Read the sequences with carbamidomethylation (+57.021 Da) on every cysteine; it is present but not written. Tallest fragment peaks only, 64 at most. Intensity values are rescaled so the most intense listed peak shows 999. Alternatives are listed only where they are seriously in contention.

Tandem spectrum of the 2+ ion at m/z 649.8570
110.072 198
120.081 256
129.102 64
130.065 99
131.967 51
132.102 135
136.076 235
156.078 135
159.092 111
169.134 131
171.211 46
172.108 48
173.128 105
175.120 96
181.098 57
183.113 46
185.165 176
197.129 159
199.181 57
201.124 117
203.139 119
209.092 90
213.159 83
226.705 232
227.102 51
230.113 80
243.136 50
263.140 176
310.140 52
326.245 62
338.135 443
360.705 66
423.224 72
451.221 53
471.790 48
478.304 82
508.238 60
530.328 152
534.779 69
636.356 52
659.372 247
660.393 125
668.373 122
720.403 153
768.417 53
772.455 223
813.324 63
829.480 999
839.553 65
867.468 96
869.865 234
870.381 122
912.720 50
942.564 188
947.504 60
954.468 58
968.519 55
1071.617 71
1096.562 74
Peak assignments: 120.081: immonium F, 197.129: b2, 720.403: b7, 132.102: y1, 169.134: a2, 203.139: y2, 867.468: b8, 478.304: b5, 1096.562: b10, 968.519: b9
Top hit: VPPAINQFTQAL (probable)
PTMs: none; Elemental formula: C60H95N15O17; Theoretical neutral mass: 1297.7030 Da; Precursor error: -2.8 ppm; Share of listed intensity explained: 17%; Cleavages seen: 7 of 11; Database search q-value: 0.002; Protein: Large ribosomal subunit protein eL8 (RPL7A, P62424); Residues: 76-87; Species: Homo sapiens; Precursor neutral mass: 1297.699 Da; Cleavage: one end was not made by the enzyme; Stretches of unproven order: V1-P2, P3-I5, N6-Q7

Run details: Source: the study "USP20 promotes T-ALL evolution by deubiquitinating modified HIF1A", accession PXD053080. Sample from Homo sapiens. Sample conditions: material: cell lysate immunoprecipitate; genotype: USP20-Flag overexpression; treatment: anti-Flag (USP20-Flag) pull-down. The protease here was trypsin. Instrument: Orbitrap Exploris 480. The software merged each recognised isotope cluster into one peak at charge 1.